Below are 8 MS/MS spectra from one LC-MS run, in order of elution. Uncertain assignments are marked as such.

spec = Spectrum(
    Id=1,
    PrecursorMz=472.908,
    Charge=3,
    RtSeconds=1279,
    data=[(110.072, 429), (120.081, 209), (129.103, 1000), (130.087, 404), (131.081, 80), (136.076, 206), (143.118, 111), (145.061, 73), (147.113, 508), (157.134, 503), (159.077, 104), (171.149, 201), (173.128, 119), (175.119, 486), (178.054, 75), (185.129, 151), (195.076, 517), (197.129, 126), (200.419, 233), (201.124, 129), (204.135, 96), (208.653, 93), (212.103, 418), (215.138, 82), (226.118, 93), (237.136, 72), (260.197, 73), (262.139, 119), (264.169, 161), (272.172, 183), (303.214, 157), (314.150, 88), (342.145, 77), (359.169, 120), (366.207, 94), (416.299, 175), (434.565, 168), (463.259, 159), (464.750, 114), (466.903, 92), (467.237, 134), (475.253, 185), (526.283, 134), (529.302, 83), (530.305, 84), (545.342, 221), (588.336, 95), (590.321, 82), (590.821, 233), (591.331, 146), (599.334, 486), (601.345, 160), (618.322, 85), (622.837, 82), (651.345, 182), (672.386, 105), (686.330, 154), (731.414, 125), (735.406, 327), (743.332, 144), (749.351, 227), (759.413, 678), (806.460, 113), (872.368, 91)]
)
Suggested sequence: N(deam)GVREEGEELKR - 0.99
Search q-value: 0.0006 | Neutral mass: 1415.702 Da
Peaks accounted for: 145.061: a2, 175.119: y1, 208.653: y3^2, 264.169: y4-18^2, 303.214: y2, 366.207: y6^2, 416.299: y3, 434.565: y11^3, 466.903: precursor-18^3, 467.237: precursor-17^3, 545.342: y4, 622.837: y10^2, 651.345: y11^2, 743.332: b7

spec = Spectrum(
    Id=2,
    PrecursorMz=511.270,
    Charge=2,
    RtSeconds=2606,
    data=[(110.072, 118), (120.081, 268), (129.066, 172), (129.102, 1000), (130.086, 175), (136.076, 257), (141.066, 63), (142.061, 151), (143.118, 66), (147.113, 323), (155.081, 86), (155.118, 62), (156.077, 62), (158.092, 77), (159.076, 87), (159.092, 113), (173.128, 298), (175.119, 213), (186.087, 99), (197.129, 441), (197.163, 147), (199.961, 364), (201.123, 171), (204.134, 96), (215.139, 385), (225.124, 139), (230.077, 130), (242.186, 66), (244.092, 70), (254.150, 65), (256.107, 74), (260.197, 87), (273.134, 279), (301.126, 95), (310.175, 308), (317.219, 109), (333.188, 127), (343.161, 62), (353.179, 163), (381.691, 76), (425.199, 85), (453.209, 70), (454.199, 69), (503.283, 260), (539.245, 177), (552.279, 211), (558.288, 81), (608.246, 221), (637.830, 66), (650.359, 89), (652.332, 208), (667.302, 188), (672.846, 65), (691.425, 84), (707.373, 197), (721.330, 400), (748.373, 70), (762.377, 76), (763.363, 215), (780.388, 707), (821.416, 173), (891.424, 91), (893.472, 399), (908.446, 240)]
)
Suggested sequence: LSNGFGE(cam)IK - 0.75 / something else - 0.25
Neutral mass: 1020.525 Da
Peaks accounted for: 120.081: F immonium, 129.102: y1-18, 130.086: y1-17, 147.113: y1, 173.128: a2, 201.123: b2, 242.186: y2-18, 260.197: y2, 503.283: y4, 707.373: y6, 821.416: y7, 891.424: y8-17, 908.446: y8

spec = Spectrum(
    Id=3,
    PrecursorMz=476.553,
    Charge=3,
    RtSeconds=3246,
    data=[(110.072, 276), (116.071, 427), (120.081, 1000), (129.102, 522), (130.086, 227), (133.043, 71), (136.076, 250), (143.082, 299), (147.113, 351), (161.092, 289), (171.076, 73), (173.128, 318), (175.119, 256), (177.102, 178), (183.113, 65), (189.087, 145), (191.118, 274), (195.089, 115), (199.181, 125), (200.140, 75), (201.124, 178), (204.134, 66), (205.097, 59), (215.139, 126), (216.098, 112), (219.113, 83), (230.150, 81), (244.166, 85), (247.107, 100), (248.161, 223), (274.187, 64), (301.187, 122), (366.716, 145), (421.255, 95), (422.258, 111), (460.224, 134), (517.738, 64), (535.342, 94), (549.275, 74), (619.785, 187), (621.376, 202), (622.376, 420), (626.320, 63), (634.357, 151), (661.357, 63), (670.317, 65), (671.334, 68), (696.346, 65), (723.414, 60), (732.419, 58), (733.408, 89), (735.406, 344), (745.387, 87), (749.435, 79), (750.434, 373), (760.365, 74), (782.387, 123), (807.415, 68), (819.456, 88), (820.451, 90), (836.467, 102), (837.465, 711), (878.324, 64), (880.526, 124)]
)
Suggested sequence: STGFDHNFC(cam)ITK with an M+1 precursor - 0.99
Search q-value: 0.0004 | Neutral mass: 1426.637 Da (M+1 peak)
Peaks accounted for: 110.072: H immonium, 116.071: y2-17^2, 120.081: F immonium, 129.102: y1-18, 130.086: y1-17, 133.043: C(cam) immonium, 147.113: y1, 161.092: a2, 171.076: b2-18, 189.087: b2, 230.150: y2-18, 248.161: y2, 460.224: y7^2, 517.738: y8^2, 619.785: y10^2, 782.387: y6

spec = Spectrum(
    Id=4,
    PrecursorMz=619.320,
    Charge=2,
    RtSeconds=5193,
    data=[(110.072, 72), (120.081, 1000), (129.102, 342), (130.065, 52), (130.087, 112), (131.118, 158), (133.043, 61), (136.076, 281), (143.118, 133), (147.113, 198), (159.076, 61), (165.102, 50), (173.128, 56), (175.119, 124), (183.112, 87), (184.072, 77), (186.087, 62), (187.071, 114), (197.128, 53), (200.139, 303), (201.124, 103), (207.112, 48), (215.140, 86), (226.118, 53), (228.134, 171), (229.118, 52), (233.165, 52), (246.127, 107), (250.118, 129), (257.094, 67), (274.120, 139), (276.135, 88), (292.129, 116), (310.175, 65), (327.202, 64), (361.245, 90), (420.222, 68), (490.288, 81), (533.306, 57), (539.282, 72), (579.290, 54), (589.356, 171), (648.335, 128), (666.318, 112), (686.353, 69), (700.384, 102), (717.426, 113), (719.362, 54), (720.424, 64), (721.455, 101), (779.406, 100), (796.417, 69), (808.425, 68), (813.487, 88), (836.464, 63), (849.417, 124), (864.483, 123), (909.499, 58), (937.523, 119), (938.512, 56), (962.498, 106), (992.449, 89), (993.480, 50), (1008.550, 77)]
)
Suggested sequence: IC(cam)LYFTQYK with an M+2 precursor - 0.90
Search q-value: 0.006 | Neutral mass: 1236.625 Da (M+2 peak)
Peaks accounted for: 120.081: F immonium, 129.102: y1-18, 130.087: y1-17, 133.043: C(cam) immonium, 136.076: Y immonium, 147.113: y1, 246.127: a2, 274.120: b2, 310.175: y2, 420.222: y3-18, 539.282: y4, 686.353: y5, 849.417: y6, 962.498: y7

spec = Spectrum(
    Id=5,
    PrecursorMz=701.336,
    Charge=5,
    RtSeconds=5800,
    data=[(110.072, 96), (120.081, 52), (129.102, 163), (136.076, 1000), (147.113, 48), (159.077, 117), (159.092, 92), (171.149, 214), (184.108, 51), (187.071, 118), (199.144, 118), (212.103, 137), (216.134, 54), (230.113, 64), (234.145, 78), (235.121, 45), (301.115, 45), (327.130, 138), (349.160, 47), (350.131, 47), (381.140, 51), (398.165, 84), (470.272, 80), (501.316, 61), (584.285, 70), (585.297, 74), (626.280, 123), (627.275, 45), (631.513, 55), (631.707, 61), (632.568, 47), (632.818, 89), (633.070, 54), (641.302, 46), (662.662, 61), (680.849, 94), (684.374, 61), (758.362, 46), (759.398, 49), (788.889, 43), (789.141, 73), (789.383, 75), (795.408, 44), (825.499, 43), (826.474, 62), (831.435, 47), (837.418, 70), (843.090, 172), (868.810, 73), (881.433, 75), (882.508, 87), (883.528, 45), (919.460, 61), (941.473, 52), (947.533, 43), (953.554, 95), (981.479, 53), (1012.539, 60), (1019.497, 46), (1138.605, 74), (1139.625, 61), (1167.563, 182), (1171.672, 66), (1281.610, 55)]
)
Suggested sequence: DAYPNDALDPINRPTFWPHNPEEQVDHVSK with an M+1 precursor - 0.90
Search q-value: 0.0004 | Neutral mass: 3501.644 Da (M+1 peak)
Peaks accounted for: 110.072: H immonium, 120.081: F immonium, 129.102: y1-18, 136.076: Y immonium, 147.113: y1, 159.077: a2, 159.092: W immonium, 184.108: internal PN-28, 187.071: b2, 212.103: internal PN, 216.134: y2-18, 234.145: y2, 235.121: internal PH, 301.115: internal NDA, 327.130: internal PND, 349.160: internal PHN, 350.131: b3, 398.165: internal PNDA, 470.272: y4, 584.285: y10^2, 585.297: y5, 626.280: internal PNDALD, 641.302: y11^2, 684.374: y6, 758.362: y13^2, 795.408: y7-17, 843.090: y21^3, 881.433: y22^3, 941.473: y8, 1167.563: y10, 1281.610: y11

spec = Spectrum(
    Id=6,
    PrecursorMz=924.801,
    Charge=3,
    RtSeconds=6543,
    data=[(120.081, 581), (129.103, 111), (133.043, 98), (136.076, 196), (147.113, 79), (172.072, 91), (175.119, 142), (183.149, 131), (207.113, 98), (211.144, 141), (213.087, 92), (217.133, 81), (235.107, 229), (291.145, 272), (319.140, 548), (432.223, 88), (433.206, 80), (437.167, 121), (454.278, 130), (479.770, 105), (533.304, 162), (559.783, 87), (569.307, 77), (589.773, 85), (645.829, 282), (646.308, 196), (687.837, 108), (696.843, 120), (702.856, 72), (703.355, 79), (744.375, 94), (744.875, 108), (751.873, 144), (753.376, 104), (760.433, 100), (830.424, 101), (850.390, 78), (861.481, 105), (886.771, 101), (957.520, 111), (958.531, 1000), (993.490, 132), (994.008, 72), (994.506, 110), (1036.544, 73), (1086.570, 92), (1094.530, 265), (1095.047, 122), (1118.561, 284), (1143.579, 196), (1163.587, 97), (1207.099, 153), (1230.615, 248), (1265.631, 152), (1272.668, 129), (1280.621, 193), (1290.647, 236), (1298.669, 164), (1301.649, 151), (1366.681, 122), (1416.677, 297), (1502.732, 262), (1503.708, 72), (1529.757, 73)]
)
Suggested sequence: IPFSHSDRFGFLTFC(cam)PTNLGTTVR with an M+2 precursor - 0.99
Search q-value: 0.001 | Neutral mass: 2771.381 Da (M+2 peak)
Peaks accounted for: 120.081: F immonium, 133.043: C(cam) immonium, 175.119: y1, 183.149: a2, 207.113: internal FS-28, 211.144: b2, 235.107: internal FS, 479.770: y9^2, 533.304: y5, 559.783: y10^2, 646.308: b11^2, 702.856: b12^2, 703.355: b12^2 13C, 744.375: b13-18^2, 744.875: b13-17^2, 753.376: b13^2, 760.433: y7, 861.481: y8, 958.531: y9, 994.008: y17^2, 994.506: y17^2 13C, 1095.047: y19^2, 1118.561: y10, 1163.587: y20^2, 1207.099: y21^2, 1265.631: y11, 1280.621: y22^2, 1366.681: y12

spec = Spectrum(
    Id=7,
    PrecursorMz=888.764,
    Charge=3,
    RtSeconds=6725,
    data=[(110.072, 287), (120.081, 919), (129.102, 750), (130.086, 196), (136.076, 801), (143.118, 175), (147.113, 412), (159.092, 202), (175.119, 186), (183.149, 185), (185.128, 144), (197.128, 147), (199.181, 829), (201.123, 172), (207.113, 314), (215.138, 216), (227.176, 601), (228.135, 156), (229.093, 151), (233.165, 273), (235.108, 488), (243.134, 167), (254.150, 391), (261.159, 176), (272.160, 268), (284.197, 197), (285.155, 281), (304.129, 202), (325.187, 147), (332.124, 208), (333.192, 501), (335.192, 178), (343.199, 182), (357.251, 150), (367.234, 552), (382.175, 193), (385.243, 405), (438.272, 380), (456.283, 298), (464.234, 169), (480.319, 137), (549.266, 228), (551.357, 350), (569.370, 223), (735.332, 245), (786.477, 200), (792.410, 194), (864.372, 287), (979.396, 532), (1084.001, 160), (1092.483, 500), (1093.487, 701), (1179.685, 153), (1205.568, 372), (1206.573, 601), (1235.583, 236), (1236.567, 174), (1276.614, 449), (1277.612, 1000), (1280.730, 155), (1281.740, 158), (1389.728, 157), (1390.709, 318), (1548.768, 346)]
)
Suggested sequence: EQNSGTVNIIEELGEEQSQIESTK with an M+2 precursor - 0.60 / something else - 0.40
Neutral mass: 2663.270 Da (M+2 peak)
Peaks accounted for: 129.102: y1-18, 130.086: y1-17, 147.113: y1, 159.092: y3-18^2, 335.192: y3, 464.234: y4, 792.410: y7, 1235.583: y11

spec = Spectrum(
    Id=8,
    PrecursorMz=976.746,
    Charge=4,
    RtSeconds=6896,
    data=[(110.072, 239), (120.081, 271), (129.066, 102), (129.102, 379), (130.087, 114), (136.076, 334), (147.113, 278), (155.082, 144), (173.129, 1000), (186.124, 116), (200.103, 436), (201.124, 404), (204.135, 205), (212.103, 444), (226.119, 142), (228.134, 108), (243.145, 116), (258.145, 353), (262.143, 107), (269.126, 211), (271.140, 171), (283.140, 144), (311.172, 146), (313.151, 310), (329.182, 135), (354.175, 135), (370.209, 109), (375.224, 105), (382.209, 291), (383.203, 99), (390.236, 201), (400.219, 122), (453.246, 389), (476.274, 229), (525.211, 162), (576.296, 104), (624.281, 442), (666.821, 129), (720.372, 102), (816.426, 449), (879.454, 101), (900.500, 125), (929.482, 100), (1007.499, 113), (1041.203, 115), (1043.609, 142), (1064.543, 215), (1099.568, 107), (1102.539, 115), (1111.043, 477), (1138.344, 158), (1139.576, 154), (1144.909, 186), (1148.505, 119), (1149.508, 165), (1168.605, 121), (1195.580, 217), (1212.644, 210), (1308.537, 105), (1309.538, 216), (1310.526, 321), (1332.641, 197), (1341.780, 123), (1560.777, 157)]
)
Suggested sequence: TVGAAAPNTPLLYYHIPSYTNVNIHMGQFLNDSVGK with an M+1 precursor - 0.90
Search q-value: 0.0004 | Neutral mass: 3902.955 Da (M+1 peak)
Peaks accounted for: 110.072: H immonium, 120.081: F immonium, 129.066: internal GA, 129.102: y1-18, 130.087: y1-17, 136.076: Y immonium, 147.113: y1, 173.129: a2, 186.124: y2-18, 200.103: internal GAA, 201.124: b2, 204.135: y2, 212.103: internal PN, 228.134: internal NI, 258.145: b3, 271.140: internal GAAA, 283.140: internal APN, 311.172: b4-18, 313.151: internal PNT, 329.182: b4, 382.209: b5-18, 390.236: y4, 400.219: b5, 453.246: b6-18, 666.821: y12^2, 879.454: y8, 1064.543: y10, 1111.043: y20^2, 1144.909: y30^3, 1195.580: y11, 1332.641: y12, 1560.777: y27^2

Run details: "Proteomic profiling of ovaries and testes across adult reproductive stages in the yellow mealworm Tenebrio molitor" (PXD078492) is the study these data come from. Taxonomy: Tenebrio molitor. Experimental condition: material: ovary; time: 1 days post-eclosion. The enzyme used for digestion was trypsin. Recorded with HCD fragmentation (instrument: Q Exactive HF).